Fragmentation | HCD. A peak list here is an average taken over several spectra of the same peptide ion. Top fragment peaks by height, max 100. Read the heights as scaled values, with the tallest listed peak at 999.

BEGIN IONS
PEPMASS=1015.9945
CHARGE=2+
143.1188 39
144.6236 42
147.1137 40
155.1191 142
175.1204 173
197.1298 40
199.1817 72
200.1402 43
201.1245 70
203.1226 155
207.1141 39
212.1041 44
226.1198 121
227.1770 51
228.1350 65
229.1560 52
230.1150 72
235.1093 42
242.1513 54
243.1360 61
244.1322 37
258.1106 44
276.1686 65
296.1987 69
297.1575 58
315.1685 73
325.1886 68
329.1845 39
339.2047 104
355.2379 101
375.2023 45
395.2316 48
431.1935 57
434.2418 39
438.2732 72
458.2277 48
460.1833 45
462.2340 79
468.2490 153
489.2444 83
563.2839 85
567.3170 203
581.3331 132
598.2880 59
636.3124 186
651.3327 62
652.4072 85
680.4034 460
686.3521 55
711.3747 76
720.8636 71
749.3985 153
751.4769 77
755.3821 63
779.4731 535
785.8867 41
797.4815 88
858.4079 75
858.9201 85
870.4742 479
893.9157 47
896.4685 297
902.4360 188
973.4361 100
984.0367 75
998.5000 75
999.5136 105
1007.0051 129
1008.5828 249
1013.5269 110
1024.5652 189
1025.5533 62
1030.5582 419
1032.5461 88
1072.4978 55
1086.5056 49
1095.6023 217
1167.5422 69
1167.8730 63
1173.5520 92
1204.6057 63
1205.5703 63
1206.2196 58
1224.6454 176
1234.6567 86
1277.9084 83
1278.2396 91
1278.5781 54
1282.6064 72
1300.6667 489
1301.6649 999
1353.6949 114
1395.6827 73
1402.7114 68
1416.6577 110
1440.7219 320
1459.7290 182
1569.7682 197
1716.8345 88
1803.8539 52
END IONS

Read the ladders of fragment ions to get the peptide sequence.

Neutral precursor mass: 2029.974 Da, from m/z 1015.9945 at charge 2+.

The y ions, taken from the C-terminus, build up from water plus a proton (19.018):
y1 175.1204: +156.1026 = R
y3 375.2023: +200.0819 = a gap consistent with A + E, or C + P
y4 489.2444: +114.0421 = N
y5 636.3124: +147.0680 = F
y6 749.3985: +113.0861 = L/I
y7 896.4685: +147.0700 = F
y8 1024.5652: +128.0967 = K
y9 1095.6023: +71.0371 = A
y10 1224.6454: +129.0431 = E
y11 1353.6949: +129.0495 = E
y12 1440.7219: +87.0270 = S
y13 1569.7682: +129.0463 = E
y14 1716.8345: +147.0663 = F
y15 1803.8539: +87.0194 = S
End of the y ladder to MH+: 227.13 = a gap consistent with A + R, or L/I + N, or Q + V

The b series goes from the N-terminus, and its starting value is a proton (1.007):
b? 228.1350: +227.1277 = a gap consistent with A + R, or L/I + N, or Q + V
b? 315.1685: +87.0335 = S
b? 462.2340: +147.0655 = F
b? 1282.6064: +820.3724 = a gap that this step does not resolve
b? 1395.6827: +113.0763 = L/I

From these steps alone: <227.1277>SFESEEAKFLFN<200.0819>R. Read L as L or I.

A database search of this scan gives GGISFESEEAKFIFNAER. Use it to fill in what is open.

- GGI: calculated 227.127, observed 227.1277
- AE: calculated 200.080, observed 200.0819
Peptide mass: 2029.975 Da (calculated).

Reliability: 99%
Fragment assignments: 175.1204: y_1; 200.1402: a_3; 228.1350: b_3; 297.1575: b_4-H2O; 315.1685: b_4; 329.1845: internal EAK; 375.2023: y_3; 434.2418: a_5; 458.2277: internal EEAK; 462.2340: b_5; 489.2444: y_4; 636.3124: y_5; 720.8636: y_12(2+); 749.3985: y_6; 858.9201: y_14(2+); 893.9157: y_15-NH3(2+); 896.4685: y_7; 902.4360: y_15(2+); 1007.0051: prec-H2O(2+); 1024.5652: y_8; 1025.5533: y_8 M+1; 1095.6023: y_9; 1224.6454: y_10; 1282.6064: b_12; 1353.6949: y_11; 1395.6827: b_13; 1440.7219: y_12; 1569.7682: y_13; 1716.8345: y_14; 1803.8539: y_15